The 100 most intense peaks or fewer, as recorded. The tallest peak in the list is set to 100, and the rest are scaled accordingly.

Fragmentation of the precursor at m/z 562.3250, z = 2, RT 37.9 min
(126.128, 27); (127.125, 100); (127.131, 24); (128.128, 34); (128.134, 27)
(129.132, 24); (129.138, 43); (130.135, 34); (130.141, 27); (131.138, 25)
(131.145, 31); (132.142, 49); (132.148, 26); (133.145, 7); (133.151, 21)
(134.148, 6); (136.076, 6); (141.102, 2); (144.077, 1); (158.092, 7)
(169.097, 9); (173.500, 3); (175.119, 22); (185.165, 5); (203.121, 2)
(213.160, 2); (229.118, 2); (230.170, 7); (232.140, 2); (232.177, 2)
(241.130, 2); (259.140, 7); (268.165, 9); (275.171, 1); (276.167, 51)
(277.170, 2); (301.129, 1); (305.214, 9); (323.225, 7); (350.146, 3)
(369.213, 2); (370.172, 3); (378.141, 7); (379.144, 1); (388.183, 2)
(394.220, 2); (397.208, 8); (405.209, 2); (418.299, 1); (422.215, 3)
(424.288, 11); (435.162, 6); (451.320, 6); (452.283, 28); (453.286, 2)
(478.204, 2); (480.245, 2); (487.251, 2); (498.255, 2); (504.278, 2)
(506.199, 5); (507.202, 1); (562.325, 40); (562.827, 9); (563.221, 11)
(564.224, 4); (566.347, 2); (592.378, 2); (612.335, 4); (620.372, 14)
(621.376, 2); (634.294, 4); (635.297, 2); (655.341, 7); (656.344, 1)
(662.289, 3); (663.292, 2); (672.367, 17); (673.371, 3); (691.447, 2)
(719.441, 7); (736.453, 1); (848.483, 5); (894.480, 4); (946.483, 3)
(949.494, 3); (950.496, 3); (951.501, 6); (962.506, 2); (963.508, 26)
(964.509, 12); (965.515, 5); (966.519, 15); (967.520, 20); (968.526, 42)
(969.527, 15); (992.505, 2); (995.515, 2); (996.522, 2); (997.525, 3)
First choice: (tmtpro)-FPAVETR 99%
Elemental formula: C45[13C]7H83N11[15N]2O14; Precursor error: -0.3 ppm; Matched intensity: 73%; Backbone bonds with an ion: 5 of 6; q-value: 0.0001; Protein match: Nck-associated protein 1 (Nckap1, P55161); Organism: Rattus norvegicus; Precursor neutral mass: 1122.635 Da
Peaks accounted for:
tag reporter 126.13
tag reporter 127.13
tag reporter 127.13
tag reporter 128.13
tag reporter 128.13
tag reporter 129.13
tag reporter 129.14
tag reporter 130.14
tag reporter 130.14
tag reporter 131.14
tag reporter 131.15
tag reporter 132.14
tag reporter 132.15
tag reporter 133.15
tag reporter 133.15
tag reporter 134.15
y1-NH3 158.09
y1 175.12
y2-NH3 259.14
PAV internal 268.17
y2 276.17
y2 M+1 277.17
whole tag 305.21
y3-NH3 388.18
PAVE internal 397.21
y3 405.21
a1 424.29
b1 452.28
b1 M+1 453.29
y4-NH3 487.25
PAVET internal 498.26
y4 504.28
precursor++ 562.33
precursor++ M+1 562.83
a3 592.38
b3 620.37
b3 M+1 621.38
y6-NH3 655.34
y6-NH3 M+1 656.34
y6 672.37
y6 M+1 673.37
a4 691.45
b4 719.44
b5 848.48

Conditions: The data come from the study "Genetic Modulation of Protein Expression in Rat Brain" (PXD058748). The biological material was derived from Rattus norvegicus. The sample: material: whole brain. The digest was prepared with trypsin. Fragmentation by HCD; spectra measured on Orbitrap Fusion.